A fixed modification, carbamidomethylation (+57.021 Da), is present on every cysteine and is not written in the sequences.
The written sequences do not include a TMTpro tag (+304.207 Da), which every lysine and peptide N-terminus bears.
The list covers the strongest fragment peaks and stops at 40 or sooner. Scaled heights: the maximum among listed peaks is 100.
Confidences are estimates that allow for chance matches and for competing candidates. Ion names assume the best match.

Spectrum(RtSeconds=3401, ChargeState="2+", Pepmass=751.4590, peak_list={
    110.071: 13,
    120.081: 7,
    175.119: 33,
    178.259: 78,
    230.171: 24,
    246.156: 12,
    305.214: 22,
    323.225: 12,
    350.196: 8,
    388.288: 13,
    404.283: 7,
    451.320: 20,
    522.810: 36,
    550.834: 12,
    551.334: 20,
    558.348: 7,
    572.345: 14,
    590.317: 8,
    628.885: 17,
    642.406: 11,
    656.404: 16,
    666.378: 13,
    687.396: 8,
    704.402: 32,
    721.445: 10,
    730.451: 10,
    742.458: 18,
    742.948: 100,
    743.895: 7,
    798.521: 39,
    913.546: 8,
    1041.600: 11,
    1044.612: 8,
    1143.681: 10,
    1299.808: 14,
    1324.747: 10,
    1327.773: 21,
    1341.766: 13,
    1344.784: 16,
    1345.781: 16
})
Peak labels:
y1 +R 175.119
y2 +A 246.156
y7 798.521
y8 +D 913.546
y9 +Q 1041.600
b3 +RQD 704.402
b6 +LLN 1044.612
b6 2+ 522.810
b7 +V 1143.681
b8 2+ +L 628.885
precursor-H2O 2+ 742.458
precursor-NH3 2+ 742.948
whole tag 305.214
Assignment: RQDLLNVLAR [firm]
Modifications: only the fixed ones
Chemical formula: C59[13C]7H117N19[15N]2O18
Calculated mass: 1500.9061 Da
Matched intensity: 46%
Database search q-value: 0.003
Protein match: PAT complex subunit CCDC47 (Ccdc47, Q9D024)

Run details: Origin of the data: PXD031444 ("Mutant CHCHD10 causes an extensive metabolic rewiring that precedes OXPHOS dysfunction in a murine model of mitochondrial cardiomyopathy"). Origin (species): Mus musculus. The sample: material: heart. Digestion was done with trypsin. MS/MS on Orbitrap Fusion Lumos, fragmentation by HCD.